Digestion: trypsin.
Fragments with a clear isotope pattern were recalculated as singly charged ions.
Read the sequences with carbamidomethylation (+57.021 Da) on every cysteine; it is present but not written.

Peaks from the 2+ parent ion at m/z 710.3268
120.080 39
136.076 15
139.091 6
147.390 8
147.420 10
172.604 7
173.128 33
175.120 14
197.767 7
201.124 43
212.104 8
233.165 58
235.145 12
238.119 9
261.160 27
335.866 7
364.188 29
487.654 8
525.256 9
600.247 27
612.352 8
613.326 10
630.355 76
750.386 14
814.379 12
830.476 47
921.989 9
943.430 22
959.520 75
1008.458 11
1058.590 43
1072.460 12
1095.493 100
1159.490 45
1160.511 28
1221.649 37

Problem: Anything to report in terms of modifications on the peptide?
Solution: Yes, namely oxidation on M9.

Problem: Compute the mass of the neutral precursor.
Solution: 1418.639 Da, calculated as (m/z − 1.00728) × 2.

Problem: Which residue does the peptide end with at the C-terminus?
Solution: R = arginine.

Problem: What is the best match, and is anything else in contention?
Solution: IFSEETLYM(ox)DR
Confidence in the match: very high, 99%

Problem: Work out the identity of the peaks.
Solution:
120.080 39 imm. F
136.076 15 imm. Y
139.091 6 n/a
147.390 8 n/a
147.420 10 n/a
172.604 7 n/a
173.128 33 n/a
175.120 14 y1
197.767 7 n/a
201.124 43 n/a
212.104 8 n/a
233.165 58 a2
235.145 12 n/a
238.119 9 n/a
261.160 27 b2
335.866 7 n/a
364.188 29 n/a
487.654 8 n/a
525.256 9 n/a
600.247 27 y4
612.352 8 n/a
613.326 10 n/a
630.355 76 n/a
750.386 14 y6-CH4SO
814.379 12 y6
830.476 47 n/a
921.989 9 n/a
943.430 22 y7
959.520 75 n/a
1008.458 11 n/a
1058.590 43 n/a
1072.460 12 y8
1095.493 100 y9-CH4SO
1159.490 45 y9
1160.511 28 n/a
1221.649 37 n/a

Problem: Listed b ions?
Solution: b2.

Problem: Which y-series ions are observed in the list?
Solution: y1, y4, y6, y7, y8 and y9.

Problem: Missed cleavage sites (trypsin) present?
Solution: No site was missed.